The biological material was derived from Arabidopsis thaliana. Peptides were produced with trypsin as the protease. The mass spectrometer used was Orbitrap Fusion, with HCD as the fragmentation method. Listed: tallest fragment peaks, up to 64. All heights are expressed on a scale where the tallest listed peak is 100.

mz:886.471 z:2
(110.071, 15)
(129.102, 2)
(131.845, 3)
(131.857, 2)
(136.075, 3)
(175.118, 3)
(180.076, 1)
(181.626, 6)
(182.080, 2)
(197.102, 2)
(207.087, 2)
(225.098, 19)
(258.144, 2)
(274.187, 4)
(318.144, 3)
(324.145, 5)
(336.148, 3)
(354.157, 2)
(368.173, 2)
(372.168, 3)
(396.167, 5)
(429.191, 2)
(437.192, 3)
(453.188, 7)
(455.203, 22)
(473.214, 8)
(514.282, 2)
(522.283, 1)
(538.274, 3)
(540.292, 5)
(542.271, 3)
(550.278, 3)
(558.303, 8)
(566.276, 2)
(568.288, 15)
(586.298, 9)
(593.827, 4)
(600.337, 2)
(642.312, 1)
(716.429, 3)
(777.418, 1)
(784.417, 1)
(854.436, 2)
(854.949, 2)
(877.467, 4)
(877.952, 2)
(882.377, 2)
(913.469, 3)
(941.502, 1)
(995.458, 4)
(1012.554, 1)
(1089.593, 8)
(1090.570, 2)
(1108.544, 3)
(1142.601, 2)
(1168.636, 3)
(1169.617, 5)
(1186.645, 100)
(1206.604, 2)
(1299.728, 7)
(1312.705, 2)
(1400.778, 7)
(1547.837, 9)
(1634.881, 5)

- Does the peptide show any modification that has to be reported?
  Modifications to report: none.

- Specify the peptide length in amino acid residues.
  Number of residues: 15.

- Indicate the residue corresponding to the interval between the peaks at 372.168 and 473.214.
  With a residue mass of 101.048, threonine (T) matches the gap of 101.046.

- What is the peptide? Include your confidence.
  {"HSFTIPPFESLIEVR": "almost certain, 99%"}

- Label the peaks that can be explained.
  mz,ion
110.071,immonium H
175.118,y1
197.102,a2
207.087,b2-H2O
225.098,b2
274.187,y2
354.157,b3-H2O
372.168,b3
455.203,b4-H2O
473.214,b4
558.303,a5
568.288,b5-H2O
586.298,b5
593.827,y10 2+
716.429,y6
877.467,parent-H2O 2+
877.952,parent-NH3 2+
1089.593,y9
1168.636,y10-H2O
1169.617,y10-NH3
1186.645,y10
1299.728,y11
1400.778,y12
1547.837,y13
1634.881,y14